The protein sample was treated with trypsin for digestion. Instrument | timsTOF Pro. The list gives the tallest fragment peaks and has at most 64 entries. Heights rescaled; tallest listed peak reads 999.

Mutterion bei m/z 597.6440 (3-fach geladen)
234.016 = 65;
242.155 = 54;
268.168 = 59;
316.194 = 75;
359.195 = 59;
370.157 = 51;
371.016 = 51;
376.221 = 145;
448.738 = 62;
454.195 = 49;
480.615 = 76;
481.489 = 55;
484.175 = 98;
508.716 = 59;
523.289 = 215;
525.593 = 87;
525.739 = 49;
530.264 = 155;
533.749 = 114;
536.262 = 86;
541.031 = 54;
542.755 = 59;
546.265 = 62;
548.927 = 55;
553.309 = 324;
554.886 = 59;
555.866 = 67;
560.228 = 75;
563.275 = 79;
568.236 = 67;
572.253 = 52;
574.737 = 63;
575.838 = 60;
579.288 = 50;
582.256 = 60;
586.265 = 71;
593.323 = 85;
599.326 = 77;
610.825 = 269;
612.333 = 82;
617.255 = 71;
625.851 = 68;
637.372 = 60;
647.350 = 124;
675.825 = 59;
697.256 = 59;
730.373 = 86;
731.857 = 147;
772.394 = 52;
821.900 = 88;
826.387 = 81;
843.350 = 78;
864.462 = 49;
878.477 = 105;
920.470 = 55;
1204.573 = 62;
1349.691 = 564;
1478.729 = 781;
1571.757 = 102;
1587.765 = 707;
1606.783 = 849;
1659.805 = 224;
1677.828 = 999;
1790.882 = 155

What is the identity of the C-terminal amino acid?
K = lysine.

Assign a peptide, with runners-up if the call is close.
#1 LAQEEDARNQLFQTK [0.99]

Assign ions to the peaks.
359.195: y3-17, 376.221: y3, 523.289: y4, 553.309: y9^2, 610.825: y10^2, 878.477: y7, 1349.691: y11, 1478.729: y12, 1606.783: y13, 1659.805: y14-18, 1677.828: y14

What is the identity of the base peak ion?
m/z 1677.828 represents y14, namely the last 14 residues (AQEEDARNQLFQTK), charge 1+.

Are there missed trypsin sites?
1: after R8.